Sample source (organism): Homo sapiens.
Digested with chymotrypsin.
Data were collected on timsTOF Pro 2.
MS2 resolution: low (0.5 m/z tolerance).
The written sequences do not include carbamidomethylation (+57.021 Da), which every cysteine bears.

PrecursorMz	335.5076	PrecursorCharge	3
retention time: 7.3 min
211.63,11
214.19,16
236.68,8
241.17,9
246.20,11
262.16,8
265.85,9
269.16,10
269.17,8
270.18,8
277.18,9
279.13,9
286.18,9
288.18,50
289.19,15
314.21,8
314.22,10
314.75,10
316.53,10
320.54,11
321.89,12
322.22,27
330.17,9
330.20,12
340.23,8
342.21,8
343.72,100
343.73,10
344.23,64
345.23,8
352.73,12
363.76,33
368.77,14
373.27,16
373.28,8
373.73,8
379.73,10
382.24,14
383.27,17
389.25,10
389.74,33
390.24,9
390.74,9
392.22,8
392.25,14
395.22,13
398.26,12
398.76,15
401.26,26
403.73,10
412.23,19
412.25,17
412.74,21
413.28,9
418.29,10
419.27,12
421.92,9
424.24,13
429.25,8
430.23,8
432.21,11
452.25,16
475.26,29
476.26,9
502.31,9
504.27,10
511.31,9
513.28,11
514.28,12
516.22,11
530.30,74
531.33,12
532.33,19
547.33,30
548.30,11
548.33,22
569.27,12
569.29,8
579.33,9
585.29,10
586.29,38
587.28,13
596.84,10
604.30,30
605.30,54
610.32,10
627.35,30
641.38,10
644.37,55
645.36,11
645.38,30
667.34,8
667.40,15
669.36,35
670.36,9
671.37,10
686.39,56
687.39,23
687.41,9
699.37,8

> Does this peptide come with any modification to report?
Nope.

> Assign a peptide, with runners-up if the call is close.
- RMIERHY, high

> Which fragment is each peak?
475.26  y(3)
604.30  y(4)
288.18  b(2)
401.26  b(3)
530.30  b(4)
265.85  b(4) 2+
686.39  b(5)
343.72  b(5) 2+
412.23  b(6) 2+
383.27  b(3)-H2O
373.27  a(3)
476.26  y(3) M+1
531.33  b(4) M+1
687.39  b(5) M+1

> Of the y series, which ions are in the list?
y3 and y4.

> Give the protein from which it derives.
Protein unc-119 homolog A (UNC119, Q13432), residues 160 to 166 (shared; other genes: 1).

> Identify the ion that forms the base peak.
m/z 343.72 corresponds to b(5) 2+, i.e. the first 5 residues (RMIER), charge 2+.